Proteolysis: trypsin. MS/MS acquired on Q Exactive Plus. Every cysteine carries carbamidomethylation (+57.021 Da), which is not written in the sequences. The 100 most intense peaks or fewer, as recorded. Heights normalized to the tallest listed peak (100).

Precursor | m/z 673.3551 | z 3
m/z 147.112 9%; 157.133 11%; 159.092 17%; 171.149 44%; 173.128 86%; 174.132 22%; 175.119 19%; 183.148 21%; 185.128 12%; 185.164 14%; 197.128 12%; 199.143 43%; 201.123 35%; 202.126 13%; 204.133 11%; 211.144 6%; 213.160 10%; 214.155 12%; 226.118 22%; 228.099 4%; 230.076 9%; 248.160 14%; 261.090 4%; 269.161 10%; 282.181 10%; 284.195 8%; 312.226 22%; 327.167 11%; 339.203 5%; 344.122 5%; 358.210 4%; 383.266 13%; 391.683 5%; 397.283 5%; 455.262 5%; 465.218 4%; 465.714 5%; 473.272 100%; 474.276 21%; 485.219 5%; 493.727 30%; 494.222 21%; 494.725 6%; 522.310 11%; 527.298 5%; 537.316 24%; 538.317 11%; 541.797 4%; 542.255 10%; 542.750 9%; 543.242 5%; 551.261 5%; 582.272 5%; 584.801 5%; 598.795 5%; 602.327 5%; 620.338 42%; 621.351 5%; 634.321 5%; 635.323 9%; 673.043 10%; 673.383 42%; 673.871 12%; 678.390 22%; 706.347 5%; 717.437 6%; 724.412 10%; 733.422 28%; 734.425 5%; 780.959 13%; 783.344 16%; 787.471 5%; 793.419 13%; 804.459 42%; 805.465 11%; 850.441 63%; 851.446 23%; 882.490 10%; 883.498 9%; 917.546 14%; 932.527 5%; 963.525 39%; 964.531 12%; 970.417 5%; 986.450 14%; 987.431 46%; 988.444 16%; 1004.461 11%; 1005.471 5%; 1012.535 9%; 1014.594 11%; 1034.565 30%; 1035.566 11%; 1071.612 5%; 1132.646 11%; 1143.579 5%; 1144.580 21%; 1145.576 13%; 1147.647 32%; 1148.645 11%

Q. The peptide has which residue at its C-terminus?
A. Lysine, written K.

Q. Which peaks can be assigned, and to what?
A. 147.11 -> y1; 248.16 -> y2; 473.27 -> y4; 620.34 -> y5; 733.42 -> y6; 804.46 -> y7; 917.55 -> y8; 1014.59 -> y9; 1071.61 -> y10; 1004.46 -> b9; 551.26 -> b10 2+; 358.21 -> y3-H2O; 455.26 -> y4-H2O; 602.33 -> y5-H2O; 582.27 -> b5-NH3; 783.34 -> b7-NH3; 391.68 -> b7-H2O 2+; 465.22 -> b8-H2O 2+; 986.45 -> b9-H2O; 987.43 -> b9-NH3; 493.73 -> b9-H2O 2+; 494.22 -> b9-NH3 2+; 542.26 -> b10-H2O 2+; 542.75 -> b10-NH3 2+; 598.80 -> b11-H2O 2+; 214.16 -> a2; 282.18 -> int(PLA); 327.17 -> int(PQT); 339.20 -> int(GPLA); 474.28 -> y4 iso1; 494.73 -> b9-NH3 2+ iso1; 734.43 -> y6 iso1; 805.47 -> y7 iso1; 1005.47 -> b9 iso1

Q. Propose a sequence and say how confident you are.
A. QLGYHSNFGPLALFPQTK [0.99]
Apparently also in the isolation window: VVLALGDYLQVR (2+), giving 175.12 -> y1; 199.14 -> b2; 312.23 -> b3; 383.27 -> b4; 678.39 -> y5; 793.42 -> y6; 850.44 -> y7; 963.53 -> y8; 1034.57 -> y9; 1147.65 -> y10